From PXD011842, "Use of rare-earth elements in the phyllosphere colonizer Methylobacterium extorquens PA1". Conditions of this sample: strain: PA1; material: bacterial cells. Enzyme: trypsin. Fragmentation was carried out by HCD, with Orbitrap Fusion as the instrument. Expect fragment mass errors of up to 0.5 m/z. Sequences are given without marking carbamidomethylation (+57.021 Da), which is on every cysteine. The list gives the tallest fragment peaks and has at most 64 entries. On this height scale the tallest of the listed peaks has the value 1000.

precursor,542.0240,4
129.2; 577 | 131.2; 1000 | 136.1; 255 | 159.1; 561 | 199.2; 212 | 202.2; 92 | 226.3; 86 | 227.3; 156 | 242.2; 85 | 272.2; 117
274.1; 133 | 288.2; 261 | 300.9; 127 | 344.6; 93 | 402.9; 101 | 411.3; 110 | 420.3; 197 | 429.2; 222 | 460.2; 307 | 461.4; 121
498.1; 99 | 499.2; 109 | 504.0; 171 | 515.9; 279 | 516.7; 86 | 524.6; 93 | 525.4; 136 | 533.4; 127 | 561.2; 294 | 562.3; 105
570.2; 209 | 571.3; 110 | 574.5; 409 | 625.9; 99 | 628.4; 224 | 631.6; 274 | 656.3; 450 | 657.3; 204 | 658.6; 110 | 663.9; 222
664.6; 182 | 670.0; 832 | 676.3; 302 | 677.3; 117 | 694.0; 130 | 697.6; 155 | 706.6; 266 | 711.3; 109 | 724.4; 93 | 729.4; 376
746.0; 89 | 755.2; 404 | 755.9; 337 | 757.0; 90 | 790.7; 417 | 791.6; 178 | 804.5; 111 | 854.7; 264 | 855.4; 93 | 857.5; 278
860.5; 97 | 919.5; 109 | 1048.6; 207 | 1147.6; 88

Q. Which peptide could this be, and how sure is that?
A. SADALKAPTYVEDKDSGELR
Posterior probability: 99%

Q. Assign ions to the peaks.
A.
131.2: a2
670.0: y18^3
159.1: b2
790.7: y14^2
574.5: y10^2
755.2: y13^2
460.2: y8^2
676.3: y6
561.2: y5
631.6: y17^3
706.6: y12^2
854.7: y15^2
288.2: y2
136.1: Imm-Y
570.2: y15^3
1048.6: y9
664.6: b19^3
274.1: b3
677.3: y6+i
804.5: y7
919.5: y8
562.3: y5+i
402.9: y7^2
1147.6: y10

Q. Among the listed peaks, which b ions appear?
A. b2, b3 and b19.

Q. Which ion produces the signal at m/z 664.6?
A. m/z 664.6 is identified as b19^3, representing the first 19 residues (SADALKAPTYVEDKDSGEL), charge 3+.

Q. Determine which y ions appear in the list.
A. y2, y5, y6, y7, y8, y9, y10, y12, y13, y14, y15, y17 and y18.